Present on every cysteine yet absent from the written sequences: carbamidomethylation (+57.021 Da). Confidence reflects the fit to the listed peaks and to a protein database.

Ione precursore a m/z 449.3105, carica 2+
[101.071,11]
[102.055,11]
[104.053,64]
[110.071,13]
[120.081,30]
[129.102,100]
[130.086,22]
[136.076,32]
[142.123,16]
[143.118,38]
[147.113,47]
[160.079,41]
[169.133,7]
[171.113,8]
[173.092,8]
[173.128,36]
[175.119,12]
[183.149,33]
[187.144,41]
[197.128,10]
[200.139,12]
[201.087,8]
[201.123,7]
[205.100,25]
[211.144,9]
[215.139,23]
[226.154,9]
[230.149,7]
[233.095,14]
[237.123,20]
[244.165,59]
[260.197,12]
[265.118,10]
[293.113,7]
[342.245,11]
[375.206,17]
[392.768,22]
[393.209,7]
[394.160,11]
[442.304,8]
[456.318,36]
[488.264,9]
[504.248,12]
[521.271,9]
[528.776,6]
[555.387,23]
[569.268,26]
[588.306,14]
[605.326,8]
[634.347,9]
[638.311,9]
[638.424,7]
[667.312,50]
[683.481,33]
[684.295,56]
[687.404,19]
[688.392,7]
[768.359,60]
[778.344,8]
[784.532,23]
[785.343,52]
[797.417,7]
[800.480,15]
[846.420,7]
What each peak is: {"129.102": "y1-H2O", "130.086": "y1-NH3", "147.113": "y1", "187.144": "a2", "197.128": "b2-H2O", "215.139": "b2", "260.197": "y2", "342.245": "y6++", "392.768": "y7++", "442.304": "b4", "456.318": "y4", "555.387": "y5", "638.424": "b6", "683.481": "y6", "784.532": "y7"}
Likeliest peptide: LTKVPVLK
Certainty: very strong, 99%
Alternative assignments: none
Formula: C43H80N10O10; Intensity explained: 30%; Bonds covered: 6 of 7; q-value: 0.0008

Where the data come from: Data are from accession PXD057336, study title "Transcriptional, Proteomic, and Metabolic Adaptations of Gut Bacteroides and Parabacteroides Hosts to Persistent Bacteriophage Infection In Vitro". Protein digestion was performed with trypsin. Instrument = Orbitrap Exploris 480; fragmentation = HCD.